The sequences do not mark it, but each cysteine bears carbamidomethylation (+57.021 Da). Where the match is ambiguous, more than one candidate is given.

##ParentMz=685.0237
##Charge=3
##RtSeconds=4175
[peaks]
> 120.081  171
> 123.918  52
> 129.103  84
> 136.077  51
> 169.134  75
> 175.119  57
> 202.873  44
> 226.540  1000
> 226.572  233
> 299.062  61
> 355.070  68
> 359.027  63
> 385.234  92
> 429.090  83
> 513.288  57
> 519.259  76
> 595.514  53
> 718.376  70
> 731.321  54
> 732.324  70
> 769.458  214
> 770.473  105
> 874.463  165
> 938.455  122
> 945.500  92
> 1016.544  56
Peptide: HAGELTLSEVAAGVTVDEVR (90%)
Modified residues: none
Formula: C87H145N25O32
Monoisotopic mass: 2052.0487 Da
Precursor mass error: +0.3 ppm
Share of listed intensity explained: 20%
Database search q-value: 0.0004
Protein match: Succinyl-CoA:3-ketoacid-coenzyme A transferase (FOMPIDRAFT_158855, S8ELX1)
Protein positions: 506-525
Ion assignments:
mz,ion
874.463,y8
938.455,b9
945.500,y9
519.259,b10++
718.376,y6
175.119,y1
1016.544,y10

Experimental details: Source organism: Fomitopsis pinicola. The protein sample was treated with trypsin for digestion. Mass spectrometer: Orbitrap Exploris 480.